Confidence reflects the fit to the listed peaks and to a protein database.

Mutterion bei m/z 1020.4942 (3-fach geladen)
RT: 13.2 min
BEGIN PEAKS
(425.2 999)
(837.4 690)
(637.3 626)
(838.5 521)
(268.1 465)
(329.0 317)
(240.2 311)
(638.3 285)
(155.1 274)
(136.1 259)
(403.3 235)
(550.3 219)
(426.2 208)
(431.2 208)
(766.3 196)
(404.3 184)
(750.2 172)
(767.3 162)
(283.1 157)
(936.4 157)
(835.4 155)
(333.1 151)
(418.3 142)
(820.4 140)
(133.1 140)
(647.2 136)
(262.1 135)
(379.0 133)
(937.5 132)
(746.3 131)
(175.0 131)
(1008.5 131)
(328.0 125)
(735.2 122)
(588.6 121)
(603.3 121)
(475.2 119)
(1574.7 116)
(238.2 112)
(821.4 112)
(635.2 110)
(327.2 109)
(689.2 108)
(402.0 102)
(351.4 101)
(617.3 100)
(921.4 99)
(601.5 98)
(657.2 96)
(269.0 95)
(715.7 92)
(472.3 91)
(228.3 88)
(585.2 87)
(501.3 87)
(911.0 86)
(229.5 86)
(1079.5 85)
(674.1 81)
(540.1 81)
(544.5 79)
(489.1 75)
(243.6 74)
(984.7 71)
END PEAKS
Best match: VSC(cam)AGQM(ox)LEVQPGLYFGGAAAVAEPDHLR, probability 0.90
Molecular formula: C133H207N37O42S2 | Mass error: -1.1 ppm | Intensity explained: 43% | Cleavages seen: 11 of 28 | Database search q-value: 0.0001 | Neutral mass: 3058.461 Da
Ion assignments:
* 425.2 = y3
* 837.4 = y7
* 637.3 = y5
* 329.0 = b3-H2O
* 638.3 = y5+i
* 136.1 = immonium Y
* 426.2 = y3+i
* 766.3 = y6
* 750.2 = b7
* 936.4 = y8
* 820.4 = y7-NH3
* 175.0 = y1
* 603.3 = b6
* 475.2 = b5
* 238.2 = b5²⁺
* 921.4 = y18²⁺
* 657.2 = y19³⁺
* 585.2 = b6-H2O
* 540.1 = y4 or y10²⁺
* 984.7 = y19²⁺

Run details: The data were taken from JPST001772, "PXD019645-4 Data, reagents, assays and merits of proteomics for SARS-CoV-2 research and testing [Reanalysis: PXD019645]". Spectral libraries for DIA and PRM assays of viral proteins were also generated. The protease used was trypsin. These spectra were measured on Orbitrap Fusion Lumos. Fragment tolerance: 0.5 m/z.